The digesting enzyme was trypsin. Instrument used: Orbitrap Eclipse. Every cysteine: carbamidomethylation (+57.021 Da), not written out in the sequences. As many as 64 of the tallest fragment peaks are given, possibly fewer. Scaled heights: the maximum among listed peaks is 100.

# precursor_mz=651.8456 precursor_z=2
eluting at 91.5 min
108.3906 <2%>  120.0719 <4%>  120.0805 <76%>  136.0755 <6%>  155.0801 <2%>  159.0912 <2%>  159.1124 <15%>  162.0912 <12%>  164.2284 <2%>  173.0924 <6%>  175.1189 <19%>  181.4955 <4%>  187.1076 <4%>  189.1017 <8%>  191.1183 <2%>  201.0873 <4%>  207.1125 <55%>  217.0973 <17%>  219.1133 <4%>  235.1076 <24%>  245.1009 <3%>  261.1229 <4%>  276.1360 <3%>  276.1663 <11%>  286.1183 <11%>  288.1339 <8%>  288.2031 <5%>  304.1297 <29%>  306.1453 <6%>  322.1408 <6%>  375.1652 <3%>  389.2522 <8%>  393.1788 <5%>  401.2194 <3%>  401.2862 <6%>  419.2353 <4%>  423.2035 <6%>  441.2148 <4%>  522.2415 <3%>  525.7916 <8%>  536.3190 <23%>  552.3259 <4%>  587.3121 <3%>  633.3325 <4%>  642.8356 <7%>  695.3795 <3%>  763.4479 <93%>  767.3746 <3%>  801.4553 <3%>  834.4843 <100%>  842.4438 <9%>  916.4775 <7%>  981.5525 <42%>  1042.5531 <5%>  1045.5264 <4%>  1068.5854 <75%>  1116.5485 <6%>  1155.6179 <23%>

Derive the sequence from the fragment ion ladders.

Precursor record: m/z 651.8456 | charge 2+ | neutral mass 1301.677 Da.

y ladder from the C-terminus, baseline water + proton = 19.018:
y1 175.1189: +156.1011 = R
y2 276.1663: +101.0474 = T
y3 389.2522: +113.0859 = L/I
y4 536.3190: +147.0668 = F
y6 763.4479: +227.1289 = maybe A + R, or L/I + N, or Q + V; order not shown
y7 834.4843: +71.0364 = A
y8 981.5525: +147.0682 = F
y9 1068.5854: +87.0329 = S
y10 1155.6179: +87.0325 = S
Remainder from the last y ion to MH+: 147.07 = F

b ions in order from the N-terminus, measured from a proton (1.007):
b2 235.1076: +234.1003 = maybe A + Y, or F + S, or H + P; order not shown
b3 322.1408: +87.0332 = S
b(n) 767.3746: +445.2338 = a gap, left open

That gives FSSFA<227.1289>FLTR; these steps do not settle the rest. Leu and Ile weigh the same, so both are written L.

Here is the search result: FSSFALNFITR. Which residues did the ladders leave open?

LN weighs 227.127, for the gap of 227.1289.
Its calculated mass is 1301.677 Da, and the precursor gives 1301.677.

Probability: 99%
Fragment ions: 120.0805 immonium F, 175.1189 y1, 191.1183 int(FA-CO), 207.1125 a2, 217.0973 b2-H2O, 219.1133 int(FA), 235.1076 b2, 276.1663 y2, 288.1339 int(SFA-H2O), 304.1297 b3-H2O, 306.1453 int(SFA), 322.1408 b3, 389.2522 y3, 393.1788 int(SSFA), 522.2415 b5-H2O, 525.7916 y9-H2O++, 536.3190 y4, 633.3325 y5-NH3, 642.8356 precursor-H2O++, 763.4479 y6, 767.3746 b7, 834.4843 y7, 981.5525 y8, 1068.5854 y9, 1155.6179 y10